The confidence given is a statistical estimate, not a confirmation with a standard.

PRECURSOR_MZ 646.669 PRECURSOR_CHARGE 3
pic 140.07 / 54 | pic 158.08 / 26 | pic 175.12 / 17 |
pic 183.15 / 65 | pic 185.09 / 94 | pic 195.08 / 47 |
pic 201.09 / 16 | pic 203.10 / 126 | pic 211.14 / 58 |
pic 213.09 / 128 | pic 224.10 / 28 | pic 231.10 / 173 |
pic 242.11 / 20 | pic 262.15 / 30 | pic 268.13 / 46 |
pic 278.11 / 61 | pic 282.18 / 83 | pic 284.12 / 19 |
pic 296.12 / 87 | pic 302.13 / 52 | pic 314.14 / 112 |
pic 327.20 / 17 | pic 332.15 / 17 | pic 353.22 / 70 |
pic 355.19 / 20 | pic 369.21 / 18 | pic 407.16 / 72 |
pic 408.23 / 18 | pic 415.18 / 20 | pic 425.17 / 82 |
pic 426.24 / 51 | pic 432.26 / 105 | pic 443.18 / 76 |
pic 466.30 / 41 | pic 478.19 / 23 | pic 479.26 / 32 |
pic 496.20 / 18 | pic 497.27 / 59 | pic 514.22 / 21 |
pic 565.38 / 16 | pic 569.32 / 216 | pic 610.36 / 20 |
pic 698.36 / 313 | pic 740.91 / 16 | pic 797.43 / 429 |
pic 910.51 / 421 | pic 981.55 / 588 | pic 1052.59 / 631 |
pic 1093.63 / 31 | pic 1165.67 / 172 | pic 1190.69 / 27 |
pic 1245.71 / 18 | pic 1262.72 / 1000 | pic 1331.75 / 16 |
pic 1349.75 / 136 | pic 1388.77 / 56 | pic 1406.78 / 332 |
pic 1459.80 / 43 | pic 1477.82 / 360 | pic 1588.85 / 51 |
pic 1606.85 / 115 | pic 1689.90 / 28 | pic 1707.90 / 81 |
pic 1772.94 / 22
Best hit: ETTEAGSPLAALVEHGISR
ID confidence: secure
Alternatives: none
Molecular formula: C82H136N24O30; Matched intensity: 88%; Protein: Small ribosomal subunit protein mS29 (LOC113496668, A0A7E5VUE2); Protein positions: 190-208; Protein's organism: Trichoplusia ni; Order not shown by the fragments: E1-T2, G16-I17
Peak labels:
y1: 175.12
int PL-CO: 183.15
int SP: 185.09
int EA: 201.09
a2: 203.10
int PL: 211.14
b2-H2O: 213.09
int GSP-H2O: 224.10
b2: 231.10
int GSP: 242.11
y2: 262.15
int PLA: 282.18
int TEA-H2O: 284.12
int TEA: 302.13
b3-H2O: 314.14
b3: 332.15
int PLAA: 353.22
int SPLA: 369.21
y4: 432.26
b4-H2O: 443.18
int PLAAL: 466.30
int LVEH: 479.26
b5-H2O: 514.22
y5: 569.32
y6: 698.36
y7: 797.43
y8: 910.51
y9: 981.55
y10: 1052.59
y11: 1165.67
y12: 1262.72
y13-H2O: 1331.75
y13: 1349.75
y14-H2O: 1388.77
y14: 1406.78
y15-H2O: 1459.80
y15: 1477.82
y16-H2O: 1588.85
y16: 1606.85
y17-H2O: 1689.90
y17: 1707.90

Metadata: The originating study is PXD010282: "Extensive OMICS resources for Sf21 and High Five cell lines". The study's record names Spodoptera frugiperda and Trichoplusia ni. Sample conditions: strain: High Five; material: cells; extract: tryptic peptides, high pH reversed-phase prefractionated; method: MaxQuant Andromeda peak list, HCD FTMS. The proteins underwent trypsin digestion. Peaks come from MaxQuant's processed lists, in which most multiply charged fragments are given as 1+.